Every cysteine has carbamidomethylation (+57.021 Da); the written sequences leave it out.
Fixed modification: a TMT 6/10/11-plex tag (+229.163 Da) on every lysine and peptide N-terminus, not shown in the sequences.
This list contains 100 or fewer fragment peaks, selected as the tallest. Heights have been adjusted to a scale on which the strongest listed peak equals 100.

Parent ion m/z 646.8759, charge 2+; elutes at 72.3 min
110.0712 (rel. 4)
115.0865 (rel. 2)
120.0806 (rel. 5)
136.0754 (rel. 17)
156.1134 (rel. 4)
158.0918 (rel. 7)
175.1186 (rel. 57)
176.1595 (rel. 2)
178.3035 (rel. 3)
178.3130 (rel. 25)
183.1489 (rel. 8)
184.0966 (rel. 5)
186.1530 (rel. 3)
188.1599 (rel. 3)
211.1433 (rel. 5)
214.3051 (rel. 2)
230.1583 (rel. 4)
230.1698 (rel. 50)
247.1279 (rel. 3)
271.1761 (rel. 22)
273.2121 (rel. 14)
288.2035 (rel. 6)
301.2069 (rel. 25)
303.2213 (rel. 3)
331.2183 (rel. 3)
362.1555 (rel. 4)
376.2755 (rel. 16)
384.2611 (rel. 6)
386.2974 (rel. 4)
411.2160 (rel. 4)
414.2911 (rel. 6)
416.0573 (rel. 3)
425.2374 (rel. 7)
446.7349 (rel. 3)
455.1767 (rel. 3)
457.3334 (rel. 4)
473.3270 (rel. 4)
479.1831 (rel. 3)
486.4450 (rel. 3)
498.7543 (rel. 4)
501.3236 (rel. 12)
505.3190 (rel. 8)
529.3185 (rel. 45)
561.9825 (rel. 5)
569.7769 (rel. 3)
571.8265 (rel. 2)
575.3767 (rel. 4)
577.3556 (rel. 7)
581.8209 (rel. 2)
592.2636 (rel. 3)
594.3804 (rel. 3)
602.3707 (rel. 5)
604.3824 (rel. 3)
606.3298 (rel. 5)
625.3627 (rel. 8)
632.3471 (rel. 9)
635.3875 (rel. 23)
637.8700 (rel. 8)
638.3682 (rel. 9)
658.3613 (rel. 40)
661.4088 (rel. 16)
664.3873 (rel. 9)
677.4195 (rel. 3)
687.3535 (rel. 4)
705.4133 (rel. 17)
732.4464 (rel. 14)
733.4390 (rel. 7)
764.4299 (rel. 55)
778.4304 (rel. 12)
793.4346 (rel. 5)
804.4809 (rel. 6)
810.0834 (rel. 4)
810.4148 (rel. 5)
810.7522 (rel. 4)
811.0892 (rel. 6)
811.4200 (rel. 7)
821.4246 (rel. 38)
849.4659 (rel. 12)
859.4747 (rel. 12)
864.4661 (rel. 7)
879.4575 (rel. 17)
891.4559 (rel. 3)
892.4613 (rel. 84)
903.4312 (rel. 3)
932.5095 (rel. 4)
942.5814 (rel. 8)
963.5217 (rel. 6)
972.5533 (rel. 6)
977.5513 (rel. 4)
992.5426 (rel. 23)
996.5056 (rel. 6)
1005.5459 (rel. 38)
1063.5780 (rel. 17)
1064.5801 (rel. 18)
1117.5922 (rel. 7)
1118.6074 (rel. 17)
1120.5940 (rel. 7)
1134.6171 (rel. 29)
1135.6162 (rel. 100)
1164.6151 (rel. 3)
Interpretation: AIDEYAILR (confident)
Chemical formula: C56[13C]4H98N13[15N]O17; Precursor error: +2.6 ppm; Matched intensity: 52%; Cleavages seen: 8 of 8; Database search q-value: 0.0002; Precursor neutral mass: 1291.737 Da; Order not shown by the fragments: none
Annotation:
Y immonium 136.0754
y1-NH3 158.0918
y1 175.1186
intact tag 230.1698
y2-NH3 271.1761
a1 273.2121
y2 288.2035
b1 301.2069
y3-NH3 384.2611
a2 386.2974
b2 414.2911
a3 501.3236
b3 529.3185
y5 635.3875
prec-H2O 2+ 637.8700
prec-H2O 2+ M+1 638.3682
b4 658.3613
y6 764.4299
a5 793.4346
b5 821.4246
a6 864.4661
y7 879.4575
b6 892.4613
a7 977.5513
y8 992.5426
b7 1005.5459

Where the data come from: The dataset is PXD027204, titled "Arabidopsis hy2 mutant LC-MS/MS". The sample was taken from Arabidopsis thaliana. Recorded for this sample: strain: Col-4; material: seedlings; genotype: wild type; medium: half-strength Murashige and Skoog, 1% sucrose, agar; fraction: 5. Digest: trypsin. These are HCD spectra acquired on Orbitrap Fusion Lumos.